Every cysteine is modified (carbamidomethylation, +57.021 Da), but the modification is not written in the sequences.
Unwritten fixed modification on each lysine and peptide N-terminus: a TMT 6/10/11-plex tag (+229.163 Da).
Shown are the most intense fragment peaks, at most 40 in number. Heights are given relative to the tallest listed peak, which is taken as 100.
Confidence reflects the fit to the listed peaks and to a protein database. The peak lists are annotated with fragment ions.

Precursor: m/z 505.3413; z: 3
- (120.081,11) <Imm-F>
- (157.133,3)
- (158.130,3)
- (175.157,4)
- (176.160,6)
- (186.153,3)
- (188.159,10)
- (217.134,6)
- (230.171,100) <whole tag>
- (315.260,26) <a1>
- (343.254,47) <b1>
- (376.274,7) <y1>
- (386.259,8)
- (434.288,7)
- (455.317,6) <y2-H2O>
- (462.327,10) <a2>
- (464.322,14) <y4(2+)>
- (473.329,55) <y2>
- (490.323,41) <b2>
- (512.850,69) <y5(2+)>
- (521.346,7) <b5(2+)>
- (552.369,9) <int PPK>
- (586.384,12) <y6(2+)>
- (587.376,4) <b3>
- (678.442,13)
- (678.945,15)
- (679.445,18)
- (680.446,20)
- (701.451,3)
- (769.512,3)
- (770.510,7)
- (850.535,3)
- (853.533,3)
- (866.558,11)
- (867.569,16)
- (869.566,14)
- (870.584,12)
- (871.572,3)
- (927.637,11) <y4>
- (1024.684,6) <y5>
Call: LFPPKPK
How sure: fair
Alternative assignments: IFPPKPK (speculative)
I/L variants: identical fragment masses.
Precursor neutral mass: 1513.002 Da

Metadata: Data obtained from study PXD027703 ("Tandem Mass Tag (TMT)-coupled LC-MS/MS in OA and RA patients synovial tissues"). Source organism: Homo sapiens. Sample details: run type: fraction series; material: synovial tissue; mixed groups: rheumatoid arthritis pools and osteoarthritis pools; extract: high pH reversed-phase peptide fraction. Proteins were proteolysed with trypsin. Fragmentation: HCD; instrument: Q Exactive.